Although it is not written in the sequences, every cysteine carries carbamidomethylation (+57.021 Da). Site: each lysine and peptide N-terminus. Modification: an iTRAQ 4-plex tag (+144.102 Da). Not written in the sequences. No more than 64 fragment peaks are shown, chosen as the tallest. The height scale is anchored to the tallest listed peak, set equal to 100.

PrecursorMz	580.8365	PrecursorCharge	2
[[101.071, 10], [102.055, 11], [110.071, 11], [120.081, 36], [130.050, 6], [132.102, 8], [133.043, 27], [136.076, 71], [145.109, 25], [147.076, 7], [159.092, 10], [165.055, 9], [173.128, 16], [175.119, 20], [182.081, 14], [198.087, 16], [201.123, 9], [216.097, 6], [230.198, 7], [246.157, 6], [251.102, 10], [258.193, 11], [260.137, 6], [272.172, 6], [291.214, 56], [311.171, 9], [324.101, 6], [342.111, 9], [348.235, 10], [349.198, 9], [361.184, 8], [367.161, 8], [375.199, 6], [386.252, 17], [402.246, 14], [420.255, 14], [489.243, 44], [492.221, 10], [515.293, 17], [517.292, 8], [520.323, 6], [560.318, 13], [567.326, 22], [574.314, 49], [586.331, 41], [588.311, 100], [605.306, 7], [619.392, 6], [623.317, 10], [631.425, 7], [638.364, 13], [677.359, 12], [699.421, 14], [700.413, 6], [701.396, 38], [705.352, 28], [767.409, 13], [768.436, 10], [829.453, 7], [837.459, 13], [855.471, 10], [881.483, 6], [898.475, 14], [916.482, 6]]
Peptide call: TDQVIQSLI
Probability correct: 0.99
Theoretical neutral mass: 1159.6570 Da
Backbone bonds with an ion: 8 of 8
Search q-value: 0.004
Taxon: Mus musculus
Measured neutral mass: 1159.658 Da
What each peak is: imm Q 101.071; y1 132.102; tag ion 145.109; b1 246.157; b2 361.184; b3 489.243; a4 560.318; b4 588.311; b5 701.396; b6 829.453; b7-H2O 898.475; b7 916.482

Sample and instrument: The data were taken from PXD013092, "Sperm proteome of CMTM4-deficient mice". The sample is from Mus musculus. Sample conditions: material: sperm; itraq mix: Cmtm4 knockout and wild type. Digestion: trypsin. The instrument was Q Exactive.